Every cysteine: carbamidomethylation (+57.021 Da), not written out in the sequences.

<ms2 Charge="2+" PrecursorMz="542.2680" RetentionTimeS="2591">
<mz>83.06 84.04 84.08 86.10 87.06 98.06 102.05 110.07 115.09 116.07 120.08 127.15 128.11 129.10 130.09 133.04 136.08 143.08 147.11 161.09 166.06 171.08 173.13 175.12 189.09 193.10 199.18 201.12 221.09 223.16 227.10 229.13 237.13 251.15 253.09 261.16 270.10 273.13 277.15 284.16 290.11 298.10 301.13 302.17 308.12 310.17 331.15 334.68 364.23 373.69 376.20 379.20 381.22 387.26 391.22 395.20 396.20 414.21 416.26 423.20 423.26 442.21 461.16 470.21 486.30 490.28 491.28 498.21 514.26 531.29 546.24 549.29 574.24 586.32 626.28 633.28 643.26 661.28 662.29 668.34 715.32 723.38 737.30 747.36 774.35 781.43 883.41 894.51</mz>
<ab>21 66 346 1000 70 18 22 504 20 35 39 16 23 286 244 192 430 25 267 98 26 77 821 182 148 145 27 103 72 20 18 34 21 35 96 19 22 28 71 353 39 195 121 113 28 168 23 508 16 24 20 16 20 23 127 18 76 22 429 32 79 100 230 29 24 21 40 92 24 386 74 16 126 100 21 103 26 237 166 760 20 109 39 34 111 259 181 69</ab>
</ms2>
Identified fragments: y1 at 147.11; y2 at 310.17; y3 at 423.26; y4 at 586.32; y5 at 723.38; y6 at 883.41; y6 2+ at 442.21; b2 at 201.12; b4 at 498.21; b6 at 774.35; y1-H2O at 129.10; y1-NH3 at 130.09; b5-H2O at 643.26; a2 at 173.13; a4 at 470.21; int(HYL) at 414.21; int(CHY) at 461.16; int(LCHY) at 574.24; K-NH3 immonium at 84.08; L/I immonium at 86.10; H immonium at 110.07; C(cam) immonium at 133.04; Y immonium at 136.08
Assignment: SLCHYLYK [99%]
Modified residues: only the fixed ones | Chemical formula: C50H74N12O13S | Bonds covered: 6 of 7 | Observed mass: 1082.521 Da | Order not shown by the fragments: S1-L2
Probable co-eluting peptide: TSLIHDGLAR (2+, m/z 541.80): y1 at 175.12; b2 at 189.09; b3 at 302.17; y4 at 416.26; y5 at 531.29; y6 at 668.34; y7 at 781.43; y8 at 894.51

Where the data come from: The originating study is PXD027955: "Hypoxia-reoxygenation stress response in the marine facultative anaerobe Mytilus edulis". Sample source (organism): Mytilus edulis. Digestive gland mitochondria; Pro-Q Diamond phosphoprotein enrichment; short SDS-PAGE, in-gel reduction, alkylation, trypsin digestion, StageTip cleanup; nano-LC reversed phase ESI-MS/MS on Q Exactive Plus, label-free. Sample details: material: digestive gland mitochondria; extract: phosphoprotein enrichment; treatment: normoxic control. Proteolysis: trypsin.